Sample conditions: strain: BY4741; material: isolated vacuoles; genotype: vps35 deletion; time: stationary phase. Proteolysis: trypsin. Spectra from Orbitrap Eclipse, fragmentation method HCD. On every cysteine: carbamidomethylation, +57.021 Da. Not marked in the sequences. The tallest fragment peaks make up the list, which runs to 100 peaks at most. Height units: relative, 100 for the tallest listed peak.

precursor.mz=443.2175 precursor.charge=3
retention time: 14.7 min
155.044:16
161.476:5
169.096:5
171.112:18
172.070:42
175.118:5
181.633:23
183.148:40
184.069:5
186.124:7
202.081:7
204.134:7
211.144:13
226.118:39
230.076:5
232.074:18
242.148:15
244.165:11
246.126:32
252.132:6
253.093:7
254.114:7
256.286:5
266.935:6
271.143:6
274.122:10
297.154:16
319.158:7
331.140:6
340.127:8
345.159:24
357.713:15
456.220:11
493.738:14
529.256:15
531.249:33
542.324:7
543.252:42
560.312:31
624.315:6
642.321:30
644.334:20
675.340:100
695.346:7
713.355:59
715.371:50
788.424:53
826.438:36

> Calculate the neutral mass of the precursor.
The neutral mass is 1326.631 Da, from (m/z − 1.00728) × 3.

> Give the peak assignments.
713.355: y7; 172.070: b2; 543.252: y5; 826.438: y8; 642.321: y6; 345.159: ACL internal; 155.044: b2-NH3; 529.256: y10++; 493.738: y9++; 456.220: y4; 340.127: SHD internal; 186.124: y2-H2O; 319.158: y3; 204.134: y2; 254.114: b3-NH3; 695.346: y7-H2O; 624.315: y6-H2O; 271.143: b3; 331.140: VAC internal

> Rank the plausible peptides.
GNVACLAVSHDGK (secure)
Looks chimeric with: AVALGSPDR (2+, m/z 443.24): 171.112: b2; 175.118: y1; 242.148: b3; 531.249: y5; 644.334: y6; 715.371: y7